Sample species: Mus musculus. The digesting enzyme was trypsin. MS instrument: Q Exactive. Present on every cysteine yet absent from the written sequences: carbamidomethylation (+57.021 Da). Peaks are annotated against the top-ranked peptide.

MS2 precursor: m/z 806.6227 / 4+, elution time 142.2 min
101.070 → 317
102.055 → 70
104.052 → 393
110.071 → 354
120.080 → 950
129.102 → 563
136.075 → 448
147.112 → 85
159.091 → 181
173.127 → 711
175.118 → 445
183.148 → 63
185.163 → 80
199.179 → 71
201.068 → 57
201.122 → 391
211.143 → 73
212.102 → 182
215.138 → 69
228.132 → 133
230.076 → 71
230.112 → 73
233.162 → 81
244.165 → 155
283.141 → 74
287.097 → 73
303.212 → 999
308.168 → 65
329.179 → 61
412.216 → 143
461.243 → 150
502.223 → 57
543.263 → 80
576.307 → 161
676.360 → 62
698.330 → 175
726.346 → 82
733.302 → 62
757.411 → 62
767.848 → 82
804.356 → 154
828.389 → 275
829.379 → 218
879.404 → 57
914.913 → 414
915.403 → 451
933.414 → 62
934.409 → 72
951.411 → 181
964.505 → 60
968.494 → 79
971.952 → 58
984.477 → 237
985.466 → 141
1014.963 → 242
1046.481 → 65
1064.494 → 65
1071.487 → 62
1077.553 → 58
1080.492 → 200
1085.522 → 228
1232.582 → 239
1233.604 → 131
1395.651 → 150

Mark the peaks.
  175.118 y1 +R
  303.212 y2 +K
  576.307 y5 +ASD
  828.389 y7 +HD
  984.477 y9 +GV
  1085.522 y10 +T
  543.263 y10++
  1232.582 y11 +F
  698.330 y12++ +Y
  914.913 y16++
  1014.963 y18++ +SL
  1080.492 y19++ +M
  201.122 b2 +TV
  329.179 b3 +Q
  804.356 b8
  951.411 b9 +F
  1064.494 b10 +I
  1395.651 b13 +MSL
  1071.487 y19-H2O++
  412.216 b4-H2O
  933.414 b9-H2O
  1046.481 b10-H2O
  173.127 a2
  212.102 int(QT-H2O)
  228.132 int(VQ)
  230.076 int(DN)
  230.112 int(QT)
  287.097 int(GDN)
  101.070 imm(Q)
  104.052 imm(M)
  110.071 imm(H)
  120.080 imm(F)
  136.075 imm(Y)
  934.409 b9-H2O iso1

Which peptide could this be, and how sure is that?
TVQTMGADFIMSLGDNFYFTGVHDASDKR
Estimated probability: 0.99

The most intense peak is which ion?
The peak at m/z 303.212 is assigned to y2, which represents the last 2 residues (KR), charge 1+.